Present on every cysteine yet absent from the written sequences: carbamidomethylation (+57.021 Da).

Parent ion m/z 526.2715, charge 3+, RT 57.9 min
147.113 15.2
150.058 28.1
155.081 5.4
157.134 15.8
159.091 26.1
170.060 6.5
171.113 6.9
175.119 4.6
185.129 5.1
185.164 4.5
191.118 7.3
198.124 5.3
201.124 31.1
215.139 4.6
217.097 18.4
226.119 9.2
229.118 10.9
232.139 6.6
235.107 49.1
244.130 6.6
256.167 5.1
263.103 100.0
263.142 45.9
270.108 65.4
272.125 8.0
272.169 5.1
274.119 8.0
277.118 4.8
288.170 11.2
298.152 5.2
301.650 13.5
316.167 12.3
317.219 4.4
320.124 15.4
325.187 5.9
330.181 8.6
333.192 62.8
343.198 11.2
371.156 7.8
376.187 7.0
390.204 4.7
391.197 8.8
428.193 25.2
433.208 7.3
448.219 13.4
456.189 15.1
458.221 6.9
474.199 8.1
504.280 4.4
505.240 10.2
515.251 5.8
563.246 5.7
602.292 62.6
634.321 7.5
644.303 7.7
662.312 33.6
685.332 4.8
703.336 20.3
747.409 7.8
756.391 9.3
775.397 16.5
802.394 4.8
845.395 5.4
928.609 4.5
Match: DKVN[+0.9840]GFLVTPGDWK (98%)
Modifications: deamidation on N4
Molecular formula: C73H109N17O22
Monoisotopic mass: 1575.7933 Da
Mass error: -0.4 ppm
Cleavages seen: 12 of 13
Protein's organism: Madurella mycetomatis
Measured neutral mass: 1575.793 Da
Order taken from the database: D1-K2
Assignments: 147.113: y1 | 159.091: imm(W) | 226.119: b2-H2O | 244.130: b2 | 270.108: int. PGD | 272.125: int. VN[+0.9840]G | 301.650: y5++ | 316.167: y2-NH3 | 320.124: int. N[+0.9840]GF | 325.187: b3-H2O | 333.192: y2 | 343.198: b3 | 371.156: int. TPGD | 433.208: int. N[+0.9840]GFL | 448.219: y3 | 456.189: int. PGDW | 458.221: b4 | 505.240: y4 | 515.251: b5 | 602.292: y5 | 634.321: a6 | 644.303: b6-H2O | 662.312: b6 | 685.332: y6-H2O | 703.336: y6 | 775.397: b7

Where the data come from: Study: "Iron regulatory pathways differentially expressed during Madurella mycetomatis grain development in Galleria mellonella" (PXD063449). The sample is from Madurella mycetomatis. The proteins were cleaved with trypsin. The instrument in this experiment was Q Exactive; ions were fragmented by HCD.